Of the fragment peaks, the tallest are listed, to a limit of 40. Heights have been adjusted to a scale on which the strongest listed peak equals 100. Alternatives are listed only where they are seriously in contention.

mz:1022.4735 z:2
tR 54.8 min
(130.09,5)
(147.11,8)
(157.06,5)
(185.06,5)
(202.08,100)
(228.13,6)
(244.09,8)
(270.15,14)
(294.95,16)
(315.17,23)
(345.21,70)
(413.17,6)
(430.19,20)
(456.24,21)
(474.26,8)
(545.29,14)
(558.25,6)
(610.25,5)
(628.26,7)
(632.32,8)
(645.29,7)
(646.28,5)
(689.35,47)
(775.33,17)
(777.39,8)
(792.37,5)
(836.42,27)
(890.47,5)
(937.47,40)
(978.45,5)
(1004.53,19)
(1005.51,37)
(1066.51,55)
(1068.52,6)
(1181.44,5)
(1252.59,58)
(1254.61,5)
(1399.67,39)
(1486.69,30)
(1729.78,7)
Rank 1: SNIDQSFWETFGSAEPTK, 99%
Modifications: none | Formula: C91H130N22O32 | Calculated mass: 2042.9222 Da | Mass error: +5.0 ppm | Bonds covered: 15 of 17 | Protein: ADP-ribosylation factor GTPase-activating protein 1 (ARFGAP1, Q8N6T3) | Protein positions: 322-339 | Taxon: Homo sapiens | Observed mass: 2042.932 Da | Order not fixed by the main ion series: S1-N2, P16-T17
Peak labels: y1 147.11, y3 345.21, y4 474.26, y5 545.29, y6 632.32, y7 689.35, y8 836.42, y9 937.47, y10 1066.51, y11 1252.59, y12 1399.67, y13 1486.69, y15 1729.78, b2 202.08, b3 315.17, b4 430.19, b5 558.25, b6 645.29, b8 978.45, y1-NH3 130.09, y4-H2O 456.24, b2-NH3 185.06, b4-NH3 413.17, b6-NH3 628.26, b7-NH3 775.33, internal NI 228.13, internal DQ 244.09

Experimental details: This one is from Homo sapiens. Fragmentation | HCD.